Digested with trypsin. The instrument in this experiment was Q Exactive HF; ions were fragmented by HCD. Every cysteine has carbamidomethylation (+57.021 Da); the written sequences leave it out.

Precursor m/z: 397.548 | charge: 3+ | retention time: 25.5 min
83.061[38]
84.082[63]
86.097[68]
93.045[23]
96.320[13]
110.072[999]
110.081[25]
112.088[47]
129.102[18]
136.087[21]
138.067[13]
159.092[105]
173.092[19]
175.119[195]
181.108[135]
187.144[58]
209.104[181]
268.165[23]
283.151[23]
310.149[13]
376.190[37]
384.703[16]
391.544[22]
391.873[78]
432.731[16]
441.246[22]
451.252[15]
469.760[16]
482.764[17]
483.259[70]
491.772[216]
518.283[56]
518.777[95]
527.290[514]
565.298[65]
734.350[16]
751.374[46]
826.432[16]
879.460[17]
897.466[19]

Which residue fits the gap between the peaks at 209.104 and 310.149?
The distance between the peaks is 101.045, which fits the residue mass of threonine (T), 101.048.

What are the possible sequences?
1. HATLWNHRR 99%

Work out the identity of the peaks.
86.097 immonium L/I, 110.072 immonium H, 112.088 immonium R-NH3, 159.092 immonium W, 173.092 internal-AT, 175.119 y(1), 181.108 a(2), 209.104 b(2), 283.151 y(4)-NH3^2+, 310.149 b(3), 376.190 y(5)-NH3^2+, 384.703 y(5)^2+, 391.544 parent-H2O^3+, 391.873 parent-NH3^3+, 432.731 y(6)-NH3^2+, 441.246 y(6)^2+, 451.252 y(3)-NH3, 482.764 y(7)-H2O^2+, 483.259 y(7)-NH3^2+, 491.772 y(7)^2+, 518.283 y(8)-H2O^2+, 518.777 y(8)-NH3^2+, 527.290 y(8)^2+, 565.298 y(4)-NH3, 751.374 y(5)-NH3

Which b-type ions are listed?
b2 and b3.

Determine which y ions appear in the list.
y1, y5, y6, y7 and y8.